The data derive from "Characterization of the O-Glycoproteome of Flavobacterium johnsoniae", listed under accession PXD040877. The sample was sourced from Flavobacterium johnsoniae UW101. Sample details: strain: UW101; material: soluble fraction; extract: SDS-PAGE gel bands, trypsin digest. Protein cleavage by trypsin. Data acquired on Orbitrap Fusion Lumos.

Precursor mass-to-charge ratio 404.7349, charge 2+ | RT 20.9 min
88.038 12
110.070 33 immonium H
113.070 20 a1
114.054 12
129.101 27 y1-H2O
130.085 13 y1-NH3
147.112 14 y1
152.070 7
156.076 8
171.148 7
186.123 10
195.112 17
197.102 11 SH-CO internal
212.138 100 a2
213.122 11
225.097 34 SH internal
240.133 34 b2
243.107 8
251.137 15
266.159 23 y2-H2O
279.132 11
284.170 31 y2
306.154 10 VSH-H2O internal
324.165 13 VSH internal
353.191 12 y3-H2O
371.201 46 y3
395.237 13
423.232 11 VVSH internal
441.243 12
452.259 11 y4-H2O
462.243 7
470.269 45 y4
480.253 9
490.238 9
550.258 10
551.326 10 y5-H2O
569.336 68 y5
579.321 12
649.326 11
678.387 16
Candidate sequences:
1) (+26.02)-NVVVSHK (fairly confident)
Calculated monoisotopic mass: 807.4603 Da
Precursor mass error: -6.2 ppm
Matched intensity: 72%
Bonds covered: 5 of 6
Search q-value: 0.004
Protein's organism: Flavobacterium johnsoniae
Observed mass: 807.455 Da
Order not shown by the fragments: N1-V2